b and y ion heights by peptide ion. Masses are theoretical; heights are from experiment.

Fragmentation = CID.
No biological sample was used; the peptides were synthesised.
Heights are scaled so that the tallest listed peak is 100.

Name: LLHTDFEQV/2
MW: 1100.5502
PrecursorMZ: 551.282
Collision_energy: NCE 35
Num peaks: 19
227.175 1 b2+
233.145 1 b4++
246.145 5 y2+
364.192 2 b6++
364.234 2 b3+
375.187 2 y3+
428.714 7 b7++
438.198 1 y7++
465.282 1 b4+
492.743 100 b8++
522.256 1 y4+
580.309 2 b5+
637.283 1 y5+
727.377 5 b6+
738.330 1 y6+
856.420 19 b7+
875.389 1 y7+
984.479 11 b8+
988.473 1 y8+

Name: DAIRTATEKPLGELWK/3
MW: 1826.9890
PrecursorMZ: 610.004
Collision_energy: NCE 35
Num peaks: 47
187.071 1 b2+
228.632 1 b4++
279.156 1 b5++
288.163 1 y4++
300.155 3 b3+
314.674 1 b6++
333.192 4 y2+
365.198 1 b7++
373.216 1 y6++
429.719 1 b8++
446.276 6 y3+
456.257 4 b4+
485.790 7 y8++
493.767 1 b9++
542.293 4 b10++
550.311 1 y9++
557.304 3 b5+
575.319 2 y4+
598.835 3 b11++
600.835 2 y10++
627.346 1 b12++
628.341 11 b6+
632.340 19 y5+
636.353 1 y11++
686.877 2 y12++
691.867 4 b13++
729.389 13 b7+
745.424 12 y6+
748.409 6 b14++
764.928 2 y13++
821.470 3 y14++
841.449 9 b15++
842.477 100 y7+
856.988 1 y15++
858.432 59 b8+
970.572 2 y8+
986.527 24 b9+
1083.579 1 b10+
1099.615 1 y9+
1196.663 1 b11+
1200.662 1 y10+
1253.685 1 b12+
1271.699 1 y11+
1372.747 1 y12+
1382.727 1 b13+
1495.812 1 b14+
1528.848 1 y13+

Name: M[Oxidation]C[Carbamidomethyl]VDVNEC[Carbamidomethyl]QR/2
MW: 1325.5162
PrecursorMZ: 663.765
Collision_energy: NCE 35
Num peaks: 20
303.178 4 y2+
308.073 30 b2+
353.650 1 y5++
403.185 1 y6++
407.142 37 b3+
463.208 27 y3+
510.232 1 y8++
522.169 19 b4+
590.248 2 y9++
592.251 21 y4+
621.237 23 b5+
706.294 75 y5+
735.280 6 b6+
805.362 25 y6+
864.323 8 b7+
920.389 100 y7+
1019.457 45 y8+
1024.353 1 b8+
1152.412 4 b9+
1179.488 3 y9+

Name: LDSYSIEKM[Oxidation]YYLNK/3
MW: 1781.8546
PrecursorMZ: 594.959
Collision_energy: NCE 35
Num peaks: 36
229.118 9 b2+
261.156 1 y2+
269.155 1 y4++
316.150 1 b3+
350.687 1 y5++
374.240 2 y3+
424.205 1 y6++
468.737 1 b8++
479.214 1 b4+
488.252 3 y7++
537.303 3 y4+
542.255 2 b9++
552.773 4 y8++
566.246 2 b5+
609.315 5 y9++
623.787 1 b10++
652.831 13 y10++
679.330 1 b6+
700.366 4 y5+
705.318 1 b11++
734.363 10 y11++
761.860 1 b12++
777.879 100 y12++
808.372 1 b7+
818.882 1 b13++
835.393 34 y13++
847.402 2 y6+
936.467 1 b8+
975.497 1 y7+
1083.503 1 b9+
1104.539 1 y8+
1217.623 1 y9+
1246.566 1 b10+
1304.656 1 y10+
1409.629 1 b11+
1467.719 1 y11+

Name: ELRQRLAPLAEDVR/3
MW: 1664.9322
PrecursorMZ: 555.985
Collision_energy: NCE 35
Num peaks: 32
175.119 2 y1+
243.134 1 b2+
274.187 40 y2+
295.151 1 y5++
342.201 1 b5++
351.693 1 y6++
389.214 1 y3+
399.235 1 b3+
400.219 1 y7++
434.262 1 b7++
482.788 1 b8++
492.280 1 y9++
518.257 1 y4+
527.294 1 b4+
539.330 1 b9++
570.330 1 y10++
574.849 1 b10++
589.294 1 y5+
634.359 1 y11++
639.370 2 b11++
683.395 1 b5+
696.883 100 b12++
702.378 1 y6+
712.410 1 y12++
746.418 2 b13++
796.479 1 b6+
799.431 1 y7+
867.516 1 b7+
870.468 1 y8+
964.569 1 b8+
983.552 1 y9+
1148.690 1 b10+

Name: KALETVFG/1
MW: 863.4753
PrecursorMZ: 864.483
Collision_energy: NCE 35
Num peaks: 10
313.223 3 b3+
322.176 1 y3+
423.224 1 y4+
442.266 8 b4+
543.314 7 b5+
552.266 1 y5+
642.382 100 b6+
665.350 2 y6+
736.388 2 y7+
789.451 81 b7+